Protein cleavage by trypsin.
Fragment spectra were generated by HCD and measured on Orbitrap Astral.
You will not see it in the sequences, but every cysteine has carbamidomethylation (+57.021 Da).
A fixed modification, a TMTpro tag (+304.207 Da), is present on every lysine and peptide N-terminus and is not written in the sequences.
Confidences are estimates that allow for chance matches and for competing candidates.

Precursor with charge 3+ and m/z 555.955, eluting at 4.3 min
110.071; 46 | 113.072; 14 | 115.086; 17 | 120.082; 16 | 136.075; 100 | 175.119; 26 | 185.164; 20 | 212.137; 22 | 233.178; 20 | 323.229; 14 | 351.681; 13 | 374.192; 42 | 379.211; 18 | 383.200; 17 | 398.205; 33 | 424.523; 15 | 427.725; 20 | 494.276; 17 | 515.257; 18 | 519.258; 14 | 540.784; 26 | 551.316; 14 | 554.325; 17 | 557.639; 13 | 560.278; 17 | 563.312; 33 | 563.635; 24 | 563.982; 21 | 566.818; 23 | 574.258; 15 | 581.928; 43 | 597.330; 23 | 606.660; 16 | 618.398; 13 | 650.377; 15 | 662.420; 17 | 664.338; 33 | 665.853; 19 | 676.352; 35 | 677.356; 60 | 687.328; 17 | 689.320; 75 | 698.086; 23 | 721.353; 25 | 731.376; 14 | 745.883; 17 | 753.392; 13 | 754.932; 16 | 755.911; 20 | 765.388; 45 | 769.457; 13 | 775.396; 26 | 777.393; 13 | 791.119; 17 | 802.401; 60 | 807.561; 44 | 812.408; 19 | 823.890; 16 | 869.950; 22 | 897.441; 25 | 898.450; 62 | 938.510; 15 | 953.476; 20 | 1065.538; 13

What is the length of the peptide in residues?
The peptide is 13 residues long.

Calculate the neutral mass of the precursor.
With 1.00728 as the proton mass, (m/z − 1.00728) × 3 = 1664.843 Da.

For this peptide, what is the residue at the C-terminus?
Arginine, written R.

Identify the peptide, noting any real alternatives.
MGGNTVIEGVNDR
Reliability: 0.99

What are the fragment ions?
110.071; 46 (?) | 113.072; 14 (?) | 115.086; 17 (?) | 120.082; 16 (?) | 136.075; 100 (?) | 175.119; 26 (y1+) | 185.164; 20 (?) | 212.137; 22 (?) | 233.178; 20 (?) | 323.229; 14 (?) | 351.681; 13 (?) | 374.192; 42 (?) | 379.211; 18 (?) | 383.200; 17 (?) | 398.205; 33 (?) | 424.523; 15 (?) | 427.725; 20 (?) | 494.276; 17 (?) | 515.257; 18 (?) | 519.258; 14 (?) | 540.784; 26 (?) | 551.316; 14 (?) | 554.325; 17 (?) | 557.639; 13 (?) | 560.278; 17 (y5+) | 563.312; 33 (?) | 563.635; 24 (?) | 563.982; 21 (?) | 566.818; 23 (?) | 574.258; 15 (?) | 581.928; 43 (?) | 597.330; 23 (?) | 606.660; 16 (?) | 618.398; 13 (?) | 650.377; 15 (?) | 662.420; 17 (?) | 664.338; 33 (b4+) | 665.853; 19 (?) | 676.352; 35 (?) | 677.356; 60 (?) | 687.328; 17 (?) | 689.320; 75 (y6+) | 698.086; 23 (?) | 721.353; 25 (?) | 731.376; 14 (?) | 745.883; 17 (?) | 753.392; 13 (?) | 754.932; 16 (?) | 755.911; 20 (?) | 765.388; 45 (b5+) | 769.457; 13 (?) | 775.396; 26 (?) | 777.393; 13 (?) | 791.119; 17 (?) | 802.401; 60 (y7+) | 807.561; 44 (?) | 812.408; 19 (?) | 823.890; 16 (?) | 869.950; 22 (?) | 897.441; 25 (?) | 898.450; 62 (?) | 938.510; 15 (?) | 953.476; 20 (?) | 1065.538; 13 (?)

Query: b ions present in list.
b4 and b5.

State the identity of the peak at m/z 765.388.
Peak at m/z 765.388, assigned b5+: the first 5 residues (MGGNT), charge 1+.

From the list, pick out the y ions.
y1, y5, y6 and y7.

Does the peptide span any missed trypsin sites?
No missed cleavages.